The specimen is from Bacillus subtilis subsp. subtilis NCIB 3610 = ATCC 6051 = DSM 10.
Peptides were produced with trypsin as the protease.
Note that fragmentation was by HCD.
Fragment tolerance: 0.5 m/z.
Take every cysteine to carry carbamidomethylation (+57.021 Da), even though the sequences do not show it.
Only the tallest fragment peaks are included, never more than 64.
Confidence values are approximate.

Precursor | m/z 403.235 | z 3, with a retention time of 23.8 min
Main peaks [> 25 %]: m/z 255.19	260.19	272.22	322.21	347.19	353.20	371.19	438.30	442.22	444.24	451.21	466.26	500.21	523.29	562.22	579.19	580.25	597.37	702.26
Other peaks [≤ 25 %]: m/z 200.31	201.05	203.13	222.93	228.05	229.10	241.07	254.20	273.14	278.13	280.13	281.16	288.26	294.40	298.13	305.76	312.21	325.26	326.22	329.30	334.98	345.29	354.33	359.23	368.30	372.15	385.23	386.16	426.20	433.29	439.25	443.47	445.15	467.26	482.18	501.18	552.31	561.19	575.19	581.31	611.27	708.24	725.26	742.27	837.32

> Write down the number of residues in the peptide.
Residue count: 11.

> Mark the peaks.
mz,ion
272.22,y2+ +PR
371.19,y3+ +V
500.21,y4+ +E
742.27,y7+ +GGQ
353.20,b3+ +RPV
466.26,b4+ +I
523.29,b5+ +G
837.32,b8+ +GQE
482.18,y4-H2O+
254.20,b2+ or y2-H2O+
354.33,b3+ isotope
372.15,y3+ isotope
467.26,b4+ isotope
501.18,y4+ isotope

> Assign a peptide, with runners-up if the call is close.
RPVIGGQEVPR
Conf.: high, 99%

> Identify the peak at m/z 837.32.
The annotation at m/z 837.32 is b8+, which stands for the first 8 residues (RPVIGGQE), charge 1+.